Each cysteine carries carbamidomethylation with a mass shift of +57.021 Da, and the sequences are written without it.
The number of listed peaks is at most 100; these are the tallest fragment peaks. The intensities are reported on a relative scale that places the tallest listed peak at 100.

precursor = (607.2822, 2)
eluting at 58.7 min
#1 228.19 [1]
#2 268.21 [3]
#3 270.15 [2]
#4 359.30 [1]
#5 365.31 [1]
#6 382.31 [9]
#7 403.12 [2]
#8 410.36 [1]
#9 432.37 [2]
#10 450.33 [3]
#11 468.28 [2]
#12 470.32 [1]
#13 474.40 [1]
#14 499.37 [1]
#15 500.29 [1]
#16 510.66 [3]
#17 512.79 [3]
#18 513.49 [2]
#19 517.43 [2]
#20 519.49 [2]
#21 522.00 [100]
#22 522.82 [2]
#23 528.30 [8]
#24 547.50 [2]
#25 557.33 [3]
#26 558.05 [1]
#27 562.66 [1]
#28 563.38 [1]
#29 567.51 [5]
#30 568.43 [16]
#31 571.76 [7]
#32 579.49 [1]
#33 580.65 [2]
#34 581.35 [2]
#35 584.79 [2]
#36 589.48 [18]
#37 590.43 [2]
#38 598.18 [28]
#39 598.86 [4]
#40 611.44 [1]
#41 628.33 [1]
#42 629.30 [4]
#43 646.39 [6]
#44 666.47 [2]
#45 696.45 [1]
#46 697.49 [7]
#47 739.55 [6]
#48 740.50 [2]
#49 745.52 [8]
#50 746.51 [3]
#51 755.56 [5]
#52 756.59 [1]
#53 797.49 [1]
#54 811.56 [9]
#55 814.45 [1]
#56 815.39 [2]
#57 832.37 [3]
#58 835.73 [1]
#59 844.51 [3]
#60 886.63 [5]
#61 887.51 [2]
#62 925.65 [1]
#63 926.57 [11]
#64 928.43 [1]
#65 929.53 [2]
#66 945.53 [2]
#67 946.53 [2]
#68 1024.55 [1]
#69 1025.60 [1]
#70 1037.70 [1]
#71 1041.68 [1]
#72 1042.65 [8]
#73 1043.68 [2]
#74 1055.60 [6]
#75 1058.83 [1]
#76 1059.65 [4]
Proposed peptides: {"ASEDNEWNLK[Label:13C(6)15N(2)]": "99%"}
Mods: a heavy SILAC label on K10; Error: -0.3 ppm; Explained intensity: 33%; Bond coverage: 8 of 9; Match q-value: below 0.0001; Stretches of unproven order: A1-S2
Ions assigned:
mz,ion
598.18,p-H2O 2+
568.43,y4
926.57,y7
382.31,y3
811.56,y6
1042.65,b9-NH3
697.49,y5
1055.60,y8
646.39,b6
629.30,b6-NH3
1059.65,b9
268.21,y2
832.37,b7
1043.68,b9-NH3 isotope
815.39,b7-NH3
946.53,b8

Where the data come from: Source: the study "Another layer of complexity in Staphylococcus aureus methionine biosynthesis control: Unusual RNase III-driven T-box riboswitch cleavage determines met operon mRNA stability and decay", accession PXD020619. The sample under study is from Staphylococcus aureus subsp. aureus str. Newman. Proteolysis was carried out with trypsin. The spectra were recorded with CID fragmentation. Expect fragment mass errors of up to 0.5 m/z.